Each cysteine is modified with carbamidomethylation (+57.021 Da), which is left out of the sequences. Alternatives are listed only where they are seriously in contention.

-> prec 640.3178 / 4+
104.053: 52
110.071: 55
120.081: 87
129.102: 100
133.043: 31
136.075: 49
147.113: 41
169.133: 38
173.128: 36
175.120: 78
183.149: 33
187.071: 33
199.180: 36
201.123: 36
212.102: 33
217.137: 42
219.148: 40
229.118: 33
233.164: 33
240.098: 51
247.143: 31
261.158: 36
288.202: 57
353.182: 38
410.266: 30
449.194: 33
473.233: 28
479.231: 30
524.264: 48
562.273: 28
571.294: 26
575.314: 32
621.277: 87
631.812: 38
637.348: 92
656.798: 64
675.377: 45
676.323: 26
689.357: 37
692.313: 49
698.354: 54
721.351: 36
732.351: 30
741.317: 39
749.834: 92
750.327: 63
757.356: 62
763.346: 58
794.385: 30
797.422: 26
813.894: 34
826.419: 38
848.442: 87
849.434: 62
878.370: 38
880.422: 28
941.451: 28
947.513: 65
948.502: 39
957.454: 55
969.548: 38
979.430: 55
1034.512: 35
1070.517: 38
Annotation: 175.120: y_1; 288.202: y_2; 575.314: y_5; 689.357: y_6; 826.419: y_7; 941.451: y_8; 621.277: y_11++; 656.798: y_12++; 692.313: y_13++; 749.834: y_14++; 524.264: b_4; 637.348: b_5; 848.442: b_7; 947.513: b_8; 741.317: y_14-NH3++; 133.043: a_1; 110.071: imm(H)
Ranking:
* CLHLLPNVIDAAGNEDHNSAELR - very strong
Modified residues: only the fixed ones
Elemental formula: C107H172N34O37S
Explained intensity: 34%
Backbone bonds with an ion: 14 of 22
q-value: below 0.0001

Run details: organism=Dreissena rostriformis bugensis. Peptides were generated by digestion with trypsin. MS/MS acquired on Q Exactive HF-X.